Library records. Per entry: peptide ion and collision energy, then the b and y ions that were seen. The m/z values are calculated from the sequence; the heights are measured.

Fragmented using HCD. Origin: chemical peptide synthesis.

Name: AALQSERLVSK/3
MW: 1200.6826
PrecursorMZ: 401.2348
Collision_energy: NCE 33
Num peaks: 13
143.081 340 b2
147.113 659 y1
234.145 500 y2
256.166 60 b3
333.213 80 y3
409.740 180 y7^2
473.769 280 y8^2
530.311 260 y9^2
565.830 110 y10^2
602.398 110 y5
731.441 110 y6
818.473 999 y7
946.532 320 y8

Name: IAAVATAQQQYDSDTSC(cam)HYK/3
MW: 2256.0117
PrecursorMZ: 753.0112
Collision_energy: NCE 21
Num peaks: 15
147.113 30 y1
185.128 320 b2
256.166 330 b3
355.234 210 b4
426.271 80 b5
702.280 40 y11^2
766.310 30 y12^2
830.339 140 y13^2
865.857 230 y14^2
916.381 460 y15^2
951.900 999 y16^2
1001.434 290 y17^2
1036.953 659 y18^2
1072.471 190 y19^2
1275.495 30 y10

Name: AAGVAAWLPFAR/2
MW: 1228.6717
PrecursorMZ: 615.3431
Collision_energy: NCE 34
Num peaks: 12
143.081 120 b2
175.119 200 y1
200.103 400 b3
299.171 270 b4
370.208 130 b5
441.246 60 b6
490.277 509 y4
603.361 320 y5
789.441 529 y6
860.478 579 y7
931.515 999 y8
1087.605 90 y10

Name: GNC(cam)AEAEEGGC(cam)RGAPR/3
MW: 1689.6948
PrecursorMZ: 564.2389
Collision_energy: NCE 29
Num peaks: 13
172.072 120 b2
175.119 10 y1
332.102 150 b3
400.230 20 y4
403.139 20 b4
415.706 130 y8^2
480.227 150 y9^2
544.749 250 y10^2
580.267 759 y11^2
644.789 999 y12^2
680.307 839 y13^2
710.272 10 b14^2
760.322 430 y14^2

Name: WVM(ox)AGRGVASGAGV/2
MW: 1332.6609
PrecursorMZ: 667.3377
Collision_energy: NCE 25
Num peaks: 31
118.086 86 y1
175.108 571 y2
246.145 200 y3
286.155 685 b2
303.166 257 y4
390.198 485 y5
433.190 428 b3
437.224 29 b8^2
461.235 400 y6
472.742 86 b9^2
504.228 114 b4
516.258 114 b10^2
524.764 228 y12^2
544.769 457 b11^2
574.298 114 y13^2
580.287 856 b12^2
608.798 714 b13^2
617.325 57 y8
717.350 86 b6
773.426 29 y9
774.372 29 b7
830.448 257 y10
873.440 428 b8
901.485 457 y11
944.477 457 b9
1031.509 257 b10
1048.520 999 y12
1088.531 171 b11
1147.589 114 y13
1159.568 200 b12
1216.589 86 b13

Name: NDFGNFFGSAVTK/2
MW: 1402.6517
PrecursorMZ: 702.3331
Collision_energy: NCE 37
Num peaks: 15
147.113 200 y1
230.077 999 b2
248.160 679 y2
347.229 300 y3
377.146 350 b3
418.266 220 y4
434.167 100 b4
505.298 160 y5
562.320 789 y6
695.278 30 b6
709.388 639 y7
856.456 310 y8
970.499 120 y9
1027.521 410 y10
1174.589 140 y11

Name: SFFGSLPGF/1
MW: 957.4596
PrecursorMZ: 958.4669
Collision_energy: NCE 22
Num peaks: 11
235.108 15 b2
320.160 999 y3
382.176 61 b3
433.245 227 y4
439.198 91 b4
526.230 151 b5
577.298 45 y6
639.314 954 b6
724.366 151 y7
736.366 45 b7
793.388 45 b8

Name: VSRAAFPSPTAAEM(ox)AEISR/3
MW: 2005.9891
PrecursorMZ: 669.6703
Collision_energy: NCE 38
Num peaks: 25
175.119 240 y1
262.151 170 y2
316.679 10 b6^2
343.209 70 b3
365.206 50 b7^2
375.235 220 y3
408.722 20 b8^2
414.246 20 b4
485.283 200 b5
504.278 180 y4
507.772 10 b10^2
575.315 360 y5
596.287 40 y11^2
632.352 999 b6
722.350 180 y6
729.404 50 b7
816.436 719 b8
851.393 160 y7
913.489 10 b9
922.430 180 y8
993.467 130 y9
1014.537 40 b10
1085.574 40 b11
1094.515 70 y10
1191.567 60 y11

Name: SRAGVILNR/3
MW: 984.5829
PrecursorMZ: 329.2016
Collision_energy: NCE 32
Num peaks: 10
158.092 100 b3^2
175.119 589 y1
244.140 70 b2
289.162 310 y2
315.178 50 b3
372.199 519 b4
402.246 999 y3
471.267 679 b5
515.330 240 y4
584.352 50 b6

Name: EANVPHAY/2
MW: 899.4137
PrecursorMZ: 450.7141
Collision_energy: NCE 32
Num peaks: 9
182.081 210 y1
201.087 70 b2
253.118 30 y2
315.130 60 b3
390.177 480 y3
487.230 999 y4
586.298 60 y5
700.341 60 y6
771.378 20 y7

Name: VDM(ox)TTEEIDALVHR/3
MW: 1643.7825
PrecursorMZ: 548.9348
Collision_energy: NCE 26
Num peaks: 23
175.119 100 y1
215.103 260 b2
262.669 40 y4^2
298.187 130 y5^2
312.178 120 y2
355.701 130 y6^2
362.138 120 b3
411.246 270 y3
412.243 120 y7^2
524.330 190 y4
541.285 90 y9^2
591.809 330 y10^2
595.367 210 y5
642.333 519 y11^2
693.276 60 b6
710.394 390 y6
715.851 669 y12^2
773.364 999 y13^2
822.319 160 b7
823.478 90 y7
952.521 80 y8
1050.430 40 b9
1081.564 60 y9

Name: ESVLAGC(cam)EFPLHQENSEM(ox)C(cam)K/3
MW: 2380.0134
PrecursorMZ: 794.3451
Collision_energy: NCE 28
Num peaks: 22
147.113 50 y1
217.082 110 b2
307.143 70 y2
316.150 240 b3
429.234 80 b4
454.179 60 y3
500.271 40 b5
583.221 10 y4
589.732 50 y9^2
670.253 20 y5
694.800 250 y11^2
768.334 180 y12^2
784.296 40 y6
832.856 100 y13^2
912.871 140 y14^2
941.382 999 y15^2
976.900 719 y16^2
1033.442 340 y17^2
1041.398 70 y8
1082.977 40 y18^2
1178.457 60 y9
1388.593 80 y11